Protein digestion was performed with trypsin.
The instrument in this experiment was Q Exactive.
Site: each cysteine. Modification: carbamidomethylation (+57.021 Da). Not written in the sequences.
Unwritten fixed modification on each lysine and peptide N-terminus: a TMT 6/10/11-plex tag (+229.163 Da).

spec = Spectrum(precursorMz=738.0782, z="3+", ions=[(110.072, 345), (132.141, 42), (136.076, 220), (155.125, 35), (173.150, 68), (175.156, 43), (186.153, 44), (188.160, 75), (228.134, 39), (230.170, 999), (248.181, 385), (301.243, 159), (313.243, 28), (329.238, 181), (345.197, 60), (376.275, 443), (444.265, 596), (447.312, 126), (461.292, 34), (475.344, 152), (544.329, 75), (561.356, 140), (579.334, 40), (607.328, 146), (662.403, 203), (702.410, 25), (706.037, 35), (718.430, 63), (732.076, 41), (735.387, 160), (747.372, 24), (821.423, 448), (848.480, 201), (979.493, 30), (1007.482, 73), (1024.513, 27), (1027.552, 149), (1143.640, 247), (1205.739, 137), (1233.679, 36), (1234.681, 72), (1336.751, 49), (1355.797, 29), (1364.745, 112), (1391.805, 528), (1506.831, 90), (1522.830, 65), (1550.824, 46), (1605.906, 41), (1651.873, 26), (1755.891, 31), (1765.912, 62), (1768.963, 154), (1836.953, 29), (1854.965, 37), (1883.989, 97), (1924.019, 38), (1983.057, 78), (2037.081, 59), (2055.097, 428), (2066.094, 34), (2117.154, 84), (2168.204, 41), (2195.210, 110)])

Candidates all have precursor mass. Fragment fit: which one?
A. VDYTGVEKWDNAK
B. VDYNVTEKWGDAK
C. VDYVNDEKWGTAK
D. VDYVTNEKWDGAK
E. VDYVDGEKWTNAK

It's E: VDYVDGEKWTNAK.

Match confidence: 99%
Annotated peaks: 376.28: y1, 447.31: y2, 561.36: y3, 662.40: y4, 848.48: y5, 1205.74: y6, 1391.81: y8, 1506.83: y9, 1605.91: y10, 1768.96: y11, 1883.99: y12, 329.24: b1, 444.27: b2, 607.33: b3, 821.42: b5, 1007.48: b7, 1364.75: b8, 1550.82: b9, 1651.87: b10, 1765.91: b11, 1836.95: b12, 544.33: y3-NH3, 301.24: a1, 579.33: a3, 979.49: a7, 1336.75: a8, 1522.83: a9, 732.08: precursor-H2O 3+, 136.08: imm Y, 230.17: tag ion